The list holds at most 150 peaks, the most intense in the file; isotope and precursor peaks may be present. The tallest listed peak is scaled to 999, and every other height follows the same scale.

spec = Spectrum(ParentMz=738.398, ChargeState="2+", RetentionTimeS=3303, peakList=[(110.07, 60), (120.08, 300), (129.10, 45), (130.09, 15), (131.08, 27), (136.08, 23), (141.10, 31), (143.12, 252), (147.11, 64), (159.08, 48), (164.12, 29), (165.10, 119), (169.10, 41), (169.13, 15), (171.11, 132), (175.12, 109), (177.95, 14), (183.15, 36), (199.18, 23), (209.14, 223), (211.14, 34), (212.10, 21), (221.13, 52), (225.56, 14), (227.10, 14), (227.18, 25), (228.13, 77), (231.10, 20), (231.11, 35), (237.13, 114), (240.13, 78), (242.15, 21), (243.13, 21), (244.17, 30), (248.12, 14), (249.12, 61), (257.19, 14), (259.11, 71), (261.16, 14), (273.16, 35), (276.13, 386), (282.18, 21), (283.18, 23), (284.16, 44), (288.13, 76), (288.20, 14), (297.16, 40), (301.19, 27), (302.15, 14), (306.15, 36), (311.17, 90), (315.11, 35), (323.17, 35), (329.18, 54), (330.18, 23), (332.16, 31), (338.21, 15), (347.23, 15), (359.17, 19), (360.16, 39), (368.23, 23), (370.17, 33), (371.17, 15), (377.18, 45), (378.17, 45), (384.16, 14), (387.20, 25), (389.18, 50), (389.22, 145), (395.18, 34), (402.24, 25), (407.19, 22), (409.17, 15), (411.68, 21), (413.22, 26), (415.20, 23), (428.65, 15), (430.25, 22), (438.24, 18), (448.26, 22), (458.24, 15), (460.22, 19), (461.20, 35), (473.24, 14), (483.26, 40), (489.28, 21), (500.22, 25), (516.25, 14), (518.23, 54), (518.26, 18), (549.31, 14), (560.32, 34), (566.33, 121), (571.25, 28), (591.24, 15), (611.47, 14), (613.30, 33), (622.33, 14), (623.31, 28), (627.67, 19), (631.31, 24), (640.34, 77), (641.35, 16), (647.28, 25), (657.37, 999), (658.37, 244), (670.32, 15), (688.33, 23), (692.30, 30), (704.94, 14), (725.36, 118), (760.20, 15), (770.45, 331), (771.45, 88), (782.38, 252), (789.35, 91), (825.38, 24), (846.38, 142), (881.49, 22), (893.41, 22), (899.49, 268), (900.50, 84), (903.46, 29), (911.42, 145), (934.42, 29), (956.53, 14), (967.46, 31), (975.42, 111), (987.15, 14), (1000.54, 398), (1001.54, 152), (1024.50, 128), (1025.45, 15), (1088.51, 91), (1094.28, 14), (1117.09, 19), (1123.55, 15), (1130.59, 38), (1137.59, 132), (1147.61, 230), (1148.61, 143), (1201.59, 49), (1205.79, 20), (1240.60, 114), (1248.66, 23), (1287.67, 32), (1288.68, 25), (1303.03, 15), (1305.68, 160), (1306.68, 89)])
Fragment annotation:
- y1, 175.12
- y2, 288.20
- y3, 402.24
- y4, 489.28
- y5, 560.32
- y6, 657.37
- y7, 770.45
- y8, 899.49
- y9, 1000.54
- y10, 1147.61
- y11, 1248.66
- y12, 1305.68
- b2, 171.11
- b3, 228.13
- b4, 329.18
- y6-NH3, 640.34
- y8-H2O, 881.49
- y10-NH3, 1130.59
- y12-H2O, 1287.67
- b4-H2O, 311.17
- b5-H2O, 458.24
- b7-H2O, 688.33
- a2, 143.12
- a4, 301.19
- internal GT-CO, 131.08
- internal PA-CO, 141.10
- internal GT, 159.08
- internal PA, 169.10
- internal IP-CO, 183.15
- internal IP, 211.14
- internal TF-CO, 221.13
- internal TE, 231.10
- internal TF-H2O, 231.11
- internal EI, 243.13
- internal TF, 249.12
- internal IPA, 282.18
- internal GTF-H2O, 288.13
- internal GTF, 306.15
- internal FTE-H2O, 360.16
- internal PASN, 370.17
- internal FTE, 378.17
- internal GTFT, 407.19
- internal PASNI, 483.26
- imm F, 120.08
- b4 13C, 330.18
- internal PASN 13C, 371.17
- y6-NH3 13C, 641.35
- y6 13C, 658.37
- y7 13C, 771.45
- y8 13C, 900.50
- y9 13C, 1001.54
- y10 13C, 1148.61
- y12-H2O 13C, 1288.68
- y12 13C, 1306.68
Best hit: AVGTFTEIPASNIR
ID confidence: 99%
Also possible: -
Modified residues: none
Chemical formula: C65H106N18O21
Share of listed intensity explained: 54%
Cleavages seen: 12 of 13
Source protein: Pyruvate dehydrogenase protein X component, mitochondrial (PDHX, O00330)

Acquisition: organism=Homo sapiens. Sample conditions: clinical group: histologically normal; time: adult; material: colon; extract: basic reversed-phase peptide fractionation; method: basic reversed-phase fractionation, LTQ Orbitrap Elite; fraction: 13. Spectra were acquired by HCD fragmentation.